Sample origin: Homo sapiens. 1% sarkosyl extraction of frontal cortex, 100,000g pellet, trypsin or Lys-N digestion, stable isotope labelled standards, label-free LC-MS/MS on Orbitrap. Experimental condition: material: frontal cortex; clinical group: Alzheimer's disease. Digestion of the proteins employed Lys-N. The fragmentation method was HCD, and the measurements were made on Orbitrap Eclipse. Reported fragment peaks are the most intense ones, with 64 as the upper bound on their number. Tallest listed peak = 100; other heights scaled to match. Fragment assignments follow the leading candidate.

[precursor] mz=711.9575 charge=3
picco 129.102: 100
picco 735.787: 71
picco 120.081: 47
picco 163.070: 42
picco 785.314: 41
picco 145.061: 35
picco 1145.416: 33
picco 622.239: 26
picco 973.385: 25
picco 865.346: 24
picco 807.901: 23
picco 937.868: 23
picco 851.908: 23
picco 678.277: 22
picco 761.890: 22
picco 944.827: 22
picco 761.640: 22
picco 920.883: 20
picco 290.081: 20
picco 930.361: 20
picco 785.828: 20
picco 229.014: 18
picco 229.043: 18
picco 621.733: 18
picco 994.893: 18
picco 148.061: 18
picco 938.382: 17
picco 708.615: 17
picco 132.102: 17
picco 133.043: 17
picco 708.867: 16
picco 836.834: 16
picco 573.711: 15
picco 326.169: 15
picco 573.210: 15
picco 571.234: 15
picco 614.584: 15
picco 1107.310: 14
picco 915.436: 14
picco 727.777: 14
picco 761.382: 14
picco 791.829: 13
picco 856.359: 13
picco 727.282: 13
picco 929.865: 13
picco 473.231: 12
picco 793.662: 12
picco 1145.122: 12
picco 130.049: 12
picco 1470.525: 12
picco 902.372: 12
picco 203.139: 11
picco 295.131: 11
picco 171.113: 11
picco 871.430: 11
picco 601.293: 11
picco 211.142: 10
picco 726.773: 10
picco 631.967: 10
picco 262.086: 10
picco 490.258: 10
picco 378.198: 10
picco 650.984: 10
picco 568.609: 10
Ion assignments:
163.070,y2
1145.416,b10
573.210,b10^2
621.733,b11^2
678.277,b12^2
735.787,b13^2
785.314,b14^2
865.346,b15^2
929.865,b16^2
145.061,y2-H2O
994.893,y18-NH3^2
726.773,b13-H2O^2
727.282,b13-NH3^2
326.169,internal DPI
133.043,immonium C(cam)
573.711,b10^2 iso1
622.239,b11^2 iso1
727.777,b13-NH3^2 iso1
930.361,b16^2 iso1
Call: KHTGC(cam)C(cam)GDNDPIDVC(cam)EIGS
Estimated probability: 90%
Molecular formula: C83H132N26O34S3
Calculated mass: 2132.8561 Da
Matched intensity: 37%
Backbone bonds with an ion: 8 of 18
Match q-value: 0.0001
Protein: Inorganic pyrophosphatase (PPA1, Q15181)
Protein positions: 109-127
Precursor neutral mass: 2132.851 Da
Order taken from the database: K1-D10, G18-S19